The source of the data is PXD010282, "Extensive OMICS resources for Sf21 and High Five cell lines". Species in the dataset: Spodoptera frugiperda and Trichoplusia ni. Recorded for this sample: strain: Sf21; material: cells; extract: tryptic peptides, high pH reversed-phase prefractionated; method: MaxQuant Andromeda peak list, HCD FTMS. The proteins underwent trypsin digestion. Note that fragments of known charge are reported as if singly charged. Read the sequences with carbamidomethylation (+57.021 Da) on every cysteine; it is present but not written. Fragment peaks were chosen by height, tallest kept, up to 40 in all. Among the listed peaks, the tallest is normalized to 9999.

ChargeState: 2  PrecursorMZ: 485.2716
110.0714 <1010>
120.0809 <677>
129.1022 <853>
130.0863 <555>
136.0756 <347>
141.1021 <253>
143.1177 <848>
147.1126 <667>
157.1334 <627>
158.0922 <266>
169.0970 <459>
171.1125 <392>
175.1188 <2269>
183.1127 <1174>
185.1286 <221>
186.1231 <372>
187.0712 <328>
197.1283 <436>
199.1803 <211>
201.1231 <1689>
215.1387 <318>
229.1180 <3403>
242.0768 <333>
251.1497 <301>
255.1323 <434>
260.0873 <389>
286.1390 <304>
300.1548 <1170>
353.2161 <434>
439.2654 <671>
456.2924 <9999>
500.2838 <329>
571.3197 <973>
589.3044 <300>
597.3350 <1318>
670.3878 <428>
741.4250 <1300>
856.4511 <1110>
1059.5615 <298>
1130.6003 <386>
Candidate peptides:
1. LDAVDPALR, probability 0.99
Mods: none
Chemical formula: C42H72N12O14
Calculated mass: 968.5291 Da
Mass error: -0.5 ppm
Cleavages seen: 6 of 8
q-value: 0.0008
Order not shown by the fragments: P6-L8
Matched peaks:
* 141.10 = internal-PA-CO
* 143.12 = internal-AV-CO
* 157.13 = internal-AL-CO
* 158.09 = y1-NH3
* 169.10 = internal-PA
* 171.11 = internal-AV
* 175.12 = y1
* 185.13 = internal-AL
* 187.07 = internal-DA
* 201.12 = a2
* 229.12 = b2
* 286.14 = internal-DAV
* 300.15 = b3
* 439.27 = y4-NH3
* 456.29 = y4
* 571.32 = y5
* 670.39 = y6
* 741.43 = y7
* 856.45 = y8